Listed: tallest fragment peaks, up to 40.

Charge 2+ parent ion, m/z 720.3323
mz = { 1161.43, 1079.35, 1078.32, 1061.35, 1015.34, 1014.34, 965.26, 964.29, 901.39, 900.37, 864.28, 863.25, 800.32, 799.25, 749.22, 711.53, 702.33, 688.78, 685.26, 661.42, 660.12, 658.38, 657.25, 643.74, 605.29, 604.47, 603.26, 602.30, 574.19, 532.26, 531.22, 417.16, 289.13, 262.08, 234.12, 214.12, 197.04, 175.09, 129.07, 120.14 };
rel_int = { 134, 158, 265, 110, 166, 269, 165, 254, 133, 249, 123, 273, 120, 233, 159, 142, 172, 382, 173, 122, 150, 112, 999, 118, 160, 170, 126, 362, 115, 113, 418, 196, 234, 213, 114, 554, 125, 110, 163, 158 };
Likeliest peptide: VNFNTMMANQGGR
Chance of being right: 0.65
Alternative assignments: VNFNTNM(ox)ANQGGR as its M+1 isotope, probability 0.35
Precursor neutral mass: 1438.650 Da
Fragment assignments, taking the likeliest candidate:
120.14  immonium F
175.09  y1
197.04  b2-NH3
214.12  b2
289.13  y3
417.16  y4
531.22  y5
532.26  y5 M+1
602.30  y6
603.26  y6 M+1
711.53  prec-H2O²⁺

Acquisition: Source species: Exaiptasia diaphana. Digest: trypsin. The instrument was Orbitrap Fusion Lumos, and the fragmentation method was HCD. Fragment m/z values are accurate only to about 0.5.